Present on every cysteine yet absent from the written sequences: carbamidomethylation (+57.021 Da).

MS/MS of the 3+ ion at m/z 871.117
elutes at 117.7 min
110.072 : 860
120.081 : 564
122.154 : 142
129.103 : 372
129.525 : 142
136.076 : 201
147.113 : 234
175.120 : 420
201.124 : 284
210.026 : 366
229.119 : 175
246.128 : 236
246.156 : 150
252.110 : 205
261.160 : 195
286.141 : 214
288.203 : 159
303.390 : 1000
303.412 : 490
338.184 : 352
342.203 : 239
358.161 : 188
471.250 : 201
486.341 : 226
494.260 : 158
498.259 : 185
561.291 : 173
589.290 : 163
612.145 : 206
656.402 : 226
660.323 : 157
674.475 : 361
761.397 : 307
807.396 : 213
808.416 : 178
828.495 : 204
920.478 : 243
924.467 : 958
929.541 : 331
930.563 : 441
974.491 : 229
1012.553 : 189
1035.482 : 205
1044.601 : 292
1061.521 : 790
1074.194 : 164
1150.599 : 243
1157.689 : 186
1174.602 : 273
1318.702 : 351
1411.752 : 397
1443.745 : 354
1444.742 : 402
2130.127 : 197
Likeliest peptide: SLHNHAFIFTPTALHYCDVVIR
Reliability: almost certain
Mods: only the fixed ones; Theoretical neutral mass: 2610.3165 Da; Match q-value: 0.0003
Annotated peaks:
ion	m/z
immonium H	110.072
immonium F	120.081
immonium Y	136.076
y_1	175.120
b_2	201.124
internal-HN	252.110
internal-FI	261.160
b_5-H2O++	286.141
y_2	288.203
b_3	338.184
y_4	486.341
a_5	561.291
b_5	589.290
b_6	660.323
y_6	761.397
b_7	807.396
b_8	920.478
y_7	924.467
y_8	1061.521
y_9	1174.602
y_12	1443.745
y_12 isotope	1444.742

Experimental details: The sample was sourced from Drosophila melanogaster. Proteins were proteolysed with trypsin. Fragmentation was carried out by HCD.